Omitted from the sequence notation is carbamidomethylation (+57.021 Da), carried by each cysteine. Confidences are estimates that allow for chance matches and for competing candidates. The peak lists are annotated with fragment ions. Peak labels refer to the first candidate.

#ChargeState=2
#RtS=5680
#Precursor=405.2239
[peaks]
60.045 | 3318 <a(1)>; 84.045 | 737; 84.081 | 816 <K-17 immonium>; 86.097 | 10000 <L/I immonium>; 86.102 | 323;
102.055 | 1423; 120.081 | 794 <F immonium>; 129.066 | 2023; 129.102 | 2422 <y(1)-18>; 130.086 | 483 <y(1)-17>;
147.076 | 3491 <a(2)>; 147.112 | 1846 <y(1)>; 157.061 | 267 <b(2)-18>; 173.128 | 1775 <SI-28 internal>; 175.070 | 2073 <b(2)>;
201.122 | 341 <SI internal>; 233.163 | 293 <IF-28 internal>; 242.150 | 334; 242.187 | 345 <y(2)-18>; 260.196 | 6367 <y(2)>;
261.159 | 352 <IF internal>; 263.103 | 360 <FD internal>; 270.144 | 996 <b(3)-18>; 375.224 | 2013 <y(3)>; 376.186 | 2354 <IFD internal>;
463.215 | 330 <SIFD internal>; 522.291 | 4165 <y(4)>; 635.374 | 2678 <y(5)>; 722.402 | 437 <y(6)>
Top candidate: SSIFDLK (0.99)
Modifications: none; Chemical formula: C37H60N8O12; Calculated mass: 808.4331 Da; Precursor mass error: +0.2 ppm; Backbone bonds with an ion: 6 of 6; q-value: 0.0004; From protein: Glyceraldehyde-3-phosphate dehydrogenase (PBANKA_1326400, A0A509AQ04); Residues: 295-301; Protein's organism: Plasmodium berghei; Residues the ladder does not order: none

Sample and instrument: Protease used: trypsin. The peptides were measured on Q Exactive Plus.